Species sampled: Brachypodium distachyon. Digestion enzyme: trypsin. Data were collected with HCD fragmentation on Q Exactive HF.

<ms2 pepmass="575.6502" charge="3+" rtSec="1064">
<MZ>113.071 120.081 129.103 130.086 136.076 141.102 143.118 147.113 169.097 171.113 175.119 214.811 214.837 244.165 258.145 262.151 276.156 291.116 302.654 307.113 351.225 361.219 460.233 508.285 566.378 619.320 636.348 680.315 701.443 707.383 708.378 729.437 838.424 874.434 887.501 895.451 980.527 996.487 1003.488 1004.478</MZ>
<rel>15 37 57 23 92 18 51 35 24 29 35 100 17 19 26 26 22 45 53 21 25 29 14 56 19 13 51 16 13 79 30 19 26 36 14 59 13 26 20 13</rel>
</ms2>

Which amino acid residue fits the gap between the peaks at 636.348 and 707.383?
Gap: 71.035 | Match: alanine (A) | Residue mass: 71.037

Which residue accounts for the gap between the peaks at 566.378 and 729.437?
Gap 163.059: tyrosine (Y), residue mass 163.063.

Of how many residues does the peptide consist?
15 amino acid residues.

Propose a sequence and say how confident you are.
{"RKLPAYTGMAQFVSR": 0.99}

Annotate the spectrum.
y1 175.119
y2 262.151
y3 361.219
y4 508.285
y5 636.348
y6 707.383
y7 838.424
y8 895.451
y9 996.487
b5 566.378
b6 729.437
b8 887.501
y5-NH3 619.320
a6 701.443
internal PA-CO 141.102
internal PA 169.097
immonium F 120.081
immonium Y 136.076

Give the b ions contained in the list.
b5, b6 and b8.